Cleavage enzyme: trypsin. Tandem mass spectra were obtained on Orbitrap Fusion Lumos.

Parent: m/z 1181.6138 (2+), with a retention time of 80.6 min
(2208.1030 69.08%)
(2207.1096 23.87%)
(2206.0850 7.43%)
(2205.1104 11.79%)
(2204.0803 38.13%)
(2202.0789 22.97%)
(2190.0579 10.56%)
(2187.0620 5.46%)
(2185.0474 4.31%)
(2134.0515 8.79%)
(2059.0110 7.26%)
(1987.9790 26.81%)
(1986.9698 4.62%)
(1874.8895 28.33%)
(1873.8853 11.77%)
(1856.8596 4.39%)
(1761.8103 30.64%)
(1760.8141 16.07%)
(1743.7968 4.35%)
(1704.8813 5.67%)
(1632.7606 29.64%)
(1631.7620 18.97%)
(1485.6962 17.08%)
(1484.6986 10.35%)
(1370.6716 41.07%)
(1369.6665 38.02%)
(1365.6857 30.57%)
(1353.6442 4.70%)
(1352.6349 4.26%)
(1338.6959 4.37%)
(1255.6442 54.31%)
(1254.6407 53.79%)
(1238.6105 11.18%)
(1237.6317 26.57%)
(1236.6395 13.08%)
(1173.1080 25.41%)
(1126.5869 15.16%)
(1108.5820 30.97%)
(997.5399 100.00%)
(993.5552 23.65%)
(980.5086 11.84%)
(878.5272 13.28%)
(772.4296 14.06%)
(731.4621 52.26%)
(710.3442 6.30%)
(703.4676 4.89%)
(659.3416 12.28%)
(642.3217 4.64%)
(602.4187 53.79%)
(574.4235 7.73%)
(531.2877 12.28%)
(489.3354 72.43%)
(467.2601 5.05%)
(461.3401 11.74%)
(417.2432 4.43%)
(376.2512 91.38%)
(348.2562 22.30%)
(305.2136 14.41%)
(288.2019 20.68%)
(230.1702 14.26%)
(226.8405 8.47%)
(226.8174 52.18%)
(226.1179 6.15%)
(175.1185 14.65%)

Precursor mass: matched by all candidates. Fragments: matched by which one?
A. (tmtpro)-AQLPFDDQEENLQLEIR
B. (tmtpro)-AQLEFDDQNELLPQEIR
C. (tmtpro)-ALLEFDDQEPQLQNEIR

Candidate C.

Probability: 0.99
Peaks accounted for:
175.12 y1
226.12 int. PQ
288.20 y2
305.21 cleaved tag
348.26 a1
376.25 b1
417.24 y3
461.34 a2
467.26 int. PQLQ
489.34 b2
531.29 y4
574.42 a3
602.42 b3
642.32 y5-NH3
659.34 y5
703.47 a4
710.34 int. PQLQNE
731.46 b4
772.43 y6
878.53 b5
980.51 y8-NH3
993.56 b6
997.54 y8
1108.58 b7
1126.59 y9
1173.11 precursor-NH3++
1236.64 b8
1254.64 y10
1255.64 y10 iso1
1352.63 y11-NH3
1353.64 y11-NH3 iso1
1365.69 b9
1369.67 y11
1370.67 y11 iso1
1484.70 y12
1485.70 y12 iso1
1631.76 y13
1632.76 y13 iso1
1760.81 y14
1761.81 y14 iso1
1856.86 y15-NH3
1873.89 y15
1986.97 y16